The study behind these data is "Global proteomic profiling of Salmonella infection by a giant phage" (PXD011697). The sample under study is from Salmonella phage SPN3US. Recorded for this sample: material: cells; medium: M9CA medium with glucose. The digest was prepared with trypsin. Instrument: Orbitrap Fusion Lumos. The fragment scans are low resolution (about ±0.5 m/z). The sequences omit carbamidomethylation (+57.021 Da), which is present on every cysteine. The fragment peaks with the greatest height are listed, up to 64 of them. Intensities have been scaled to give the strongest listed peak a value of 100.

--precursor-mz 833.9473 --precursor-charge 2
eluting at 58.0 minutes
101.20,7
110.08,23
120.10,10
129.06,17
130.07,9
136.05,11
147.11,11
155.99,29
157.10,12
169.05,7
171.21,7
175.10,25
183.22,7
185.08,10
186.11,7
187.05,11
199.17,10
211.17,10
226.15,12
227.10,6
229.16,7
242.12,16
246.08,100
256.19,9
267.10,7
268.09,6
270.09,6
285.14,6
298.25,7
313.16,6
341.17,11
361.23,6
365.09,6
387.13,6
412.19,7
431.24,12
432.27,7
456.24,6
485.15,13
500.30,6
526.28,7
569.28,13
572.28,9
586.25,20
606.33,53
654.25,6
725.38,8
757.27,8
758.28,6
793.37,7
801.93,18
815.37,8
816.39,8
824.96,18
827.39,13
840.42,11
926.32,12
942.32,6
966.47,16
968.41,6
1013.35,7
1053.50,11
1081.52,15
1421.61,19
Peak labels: y1 = 175.10, y2 = 246.08, y3 = 361.23, y5 = 586.25, y7 = 827.39, y8 = 942.32, y10^2 = 606.33, b2 = 129.06, b3 = 242.12, b4 = 341.17, b5 = 456.24, b6 = 569.28, b7 = 725.38, b8 = 840.42, b9 = 968.41, b10 = 1081.52, b13 = 1421.61, y2-17 = 229.16, a4 = 313.16, parent-18^2 = 824.96
Peptide candidates:
1) GAIVDLRDQIPQDAR 0.99
Theoretical neutral mass: 1665.8798 Da | Precursor error: +0.1 ppm